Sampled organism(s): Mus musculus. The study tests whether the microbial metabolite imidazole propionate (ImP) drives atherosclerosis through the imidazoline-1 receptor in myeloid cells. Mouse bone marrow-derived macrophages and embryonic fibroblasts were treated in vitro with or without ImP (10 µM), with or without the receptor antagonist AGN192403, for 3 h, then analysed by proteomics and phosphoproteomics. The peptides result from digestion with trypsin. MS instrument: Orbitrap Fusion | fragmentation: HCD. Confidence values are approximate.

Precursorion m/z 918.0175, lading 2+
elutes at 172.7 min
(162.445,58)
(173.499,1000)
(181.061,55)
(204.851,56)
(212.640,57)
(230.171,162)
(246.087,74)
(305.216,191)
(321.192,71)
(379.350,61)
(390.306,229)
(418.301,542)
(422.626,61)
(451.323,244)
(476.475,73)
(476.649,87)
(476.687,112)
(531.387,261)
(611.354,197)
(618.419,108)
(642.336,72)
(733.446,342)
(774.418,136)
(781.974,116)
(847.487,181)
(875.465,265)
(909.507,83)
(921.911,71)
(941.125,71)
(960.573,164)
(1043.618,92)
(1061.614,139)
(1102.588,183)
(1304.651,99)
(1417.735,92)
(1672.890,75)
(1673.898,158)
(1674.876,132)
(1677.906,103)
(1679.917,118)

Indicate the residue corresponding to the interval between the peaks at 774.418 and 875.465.
With a residue mass of 101.048, threonine (T) matches the gap of 101.047.

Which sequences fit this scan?
[TMTpro]-IISDNLTYC[Carbamidomethyl]K[TMTpro]
Match probability: 99%
Not ruled out: none close

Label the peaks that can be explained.
418.301	b1
733.446	b4
875.465	y4
531.387	b2
451.323	y1
390.306	a1
611.354	y2
305.216	intact tag
1102.588	y6
847.487	b5
960.573	b6
1061.614	b7
774.418	y3
618.419	b3
1304.651	y8
1043.618	b7-H2O
1417.735	y9
909.507	prec-NH3++

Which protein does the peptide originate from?
Nucleolar protein 58 (Nop58, Q6DFW4), residues 197 to 206.

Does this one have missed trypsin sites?
No missed cleavages.

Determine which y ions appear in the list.
y1, y2, y3, y4, y6, y8 and y9.